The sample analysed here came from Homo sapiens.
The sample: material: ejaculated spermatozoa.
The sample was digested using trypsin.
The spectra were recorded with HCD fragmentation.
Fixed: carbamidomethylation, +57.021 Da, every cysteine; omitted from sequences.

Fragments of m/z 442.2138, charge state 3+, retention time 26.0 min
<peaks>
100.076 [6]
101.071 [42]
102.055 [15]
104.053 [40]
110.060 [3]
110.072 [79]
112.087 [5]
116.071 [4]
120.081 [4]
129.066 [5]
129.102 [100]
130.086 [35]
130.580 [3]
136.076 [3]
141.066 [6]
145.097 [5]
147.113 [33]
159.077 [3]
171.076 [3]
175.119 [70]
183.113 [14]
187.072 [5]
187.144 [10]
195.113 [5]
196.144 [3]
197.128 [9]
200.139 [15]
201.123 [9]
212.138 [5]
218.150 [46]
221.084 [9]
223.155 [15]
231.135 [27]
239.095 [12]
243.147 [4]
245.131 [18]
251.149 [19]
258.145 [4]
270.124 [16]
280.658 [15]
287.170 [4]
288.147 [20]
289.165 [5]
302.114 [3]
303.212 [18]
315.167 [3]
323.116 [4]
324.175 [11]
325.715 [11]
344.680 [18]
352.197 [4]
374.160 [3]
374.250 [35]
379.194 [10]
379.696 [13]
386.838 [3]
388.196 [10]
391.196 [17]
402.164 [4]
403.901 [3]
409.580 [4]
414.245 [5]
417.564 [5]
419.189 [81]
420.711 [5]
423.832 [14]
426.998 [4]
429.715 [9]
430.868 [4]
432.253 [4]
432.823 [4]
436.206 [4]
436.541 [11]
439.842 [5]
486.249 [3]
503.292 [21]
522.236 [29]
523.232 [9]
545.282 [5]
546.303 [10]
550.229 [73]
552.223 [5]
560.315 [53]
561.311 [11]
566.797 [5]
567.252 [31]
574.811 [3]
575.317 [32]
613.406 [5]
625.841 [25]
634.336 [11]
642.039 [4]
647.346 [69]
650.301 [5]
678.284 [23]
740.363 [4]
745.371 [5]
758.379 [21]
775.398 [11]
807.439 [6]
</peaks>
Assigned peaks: 175.119 y1+ +R | 303.212 y2+ +K | 374.250 y3+ +A | 503.292 y4+ +E | 560.315 y5+ +G | 280.658 y5++ | 647.346 y6+ +S | 324.175 y6++ | 775.398 y7+ +Q | 288.147 b2+ +RM | 419.189 b3+ +M | 550.229 b4+ +M | 678.284 b5+ +Q | 243.147 y4-H2O++ | 315.167 y6-H2O++ | 758.379 y7-NH3+ | 379.194 y7-H2O++ | 379.696 y7-NH3++ | 402.164 b3-NH3+ | 374.160 b6-H2O++ | 567.252 b10-NH3++ | 391.196 a3+ | 522.236 a4+ | 436.206 parent-H2O+++ | 436.541 parent-NH3+++ | 159.077 int(GE-CO) | 187.072 int(GE) | 200.139 int(AK) | 101.071 imm Q | 102.055 imm E | 104.053 imm M | 112.087 imm R-NH3
Peptide: RMMMQSGEAKR [very high]
Molecular formula: C51H93N19O16S3
Mass error: -1.1 ppm
Intensity explained: 50%
Bond coverage: 9 of 10
Protein: ADP/ATP translocase 4 (SLC25A31, Q9H0C2)
Organism: Homo sapiens
Measured neutral mass: 1323.620 Da